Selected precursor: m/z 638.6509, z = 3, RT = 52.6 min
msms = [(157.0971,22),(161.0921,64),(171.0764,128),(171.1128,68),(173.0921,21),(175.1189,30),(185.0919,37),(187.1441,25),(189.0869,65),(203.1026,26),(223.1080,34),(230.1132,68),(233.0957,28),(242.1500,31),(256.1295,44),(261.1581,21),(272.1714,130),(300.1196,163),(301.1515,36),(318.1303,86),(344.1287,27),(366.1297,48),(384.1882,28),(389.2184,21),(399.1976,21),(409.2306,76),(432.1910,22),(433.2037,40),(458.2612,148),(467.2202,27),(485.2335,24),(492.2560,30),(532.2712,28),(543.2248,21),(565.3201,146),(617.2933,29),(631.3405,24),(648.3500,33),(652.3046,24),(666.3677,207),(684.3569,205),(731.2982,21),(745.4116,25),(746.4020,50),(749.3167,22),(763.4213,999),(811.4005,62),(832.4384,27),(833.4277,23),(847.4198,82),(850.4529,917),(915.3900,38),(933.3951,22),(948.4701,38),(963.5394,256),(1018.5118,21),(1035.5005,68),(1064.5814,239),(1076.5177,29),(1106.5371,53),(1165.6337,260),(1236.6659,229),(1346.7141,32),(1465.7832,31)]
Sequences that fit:
1) STEMTQATTISPTGVHPR 0.99
PTMs: none | Molecular formula: C79H132N24O29S | Calculated mass: 1912.9313 Da | Mass error: -0.2 ppm | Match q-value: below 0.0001 | Protein: MICOS complex subunit MIC13 (g.11060, A0A1B6GB62) | Residues: 43-60 | Precursor neutral mass: 1912.931 Da | Residues whose order the peaks leave open: S1-T2, T5-Q6, G14-V15
Ions assigned:
ion	m/z
internal GV	157.0971
a2	161.0921
b2-H2O	171.0764
internal AT	173.0921
y1	175.1189
internal SP	185.0919
b2	189.0869
internal TT	203.1026
internal TQ	230.1132
internal MT	233.0957
internal PTG	256.1295
y2	272.1714
b3-H2O	300.1196
internal TQA	301.1515
b3	318.1303
y3	409.2306
internal MTQA	432.1910
internal PTGVH	492.2560
y5	565.3201
y6	666.3677
b7-H2O	731.2982
y7-H2O	745.4116
b7	749.3167
y7	763.4213
y8-H2O	832.4384
y8-NH3	833.4277
y8	850.4529
b9-H2O	933.3951
y9	963.5394
y10	1064.5814
y11	1165.6337
y12	1236.6659
y13-H2O	1346.7141
y14	1465.7832

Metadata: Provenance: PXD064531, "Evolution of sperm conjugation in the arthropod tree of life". Recorded for this sample: organism: Cuerna striata; material: spermatostyles (pooled from several males); extract: SDS-PAGE gel slice, in-gel tryptic digest; fraction: gel slice 4. The digest was prepared with trypsin. Analysis was carried out on Orbitrap Fusion Lumos.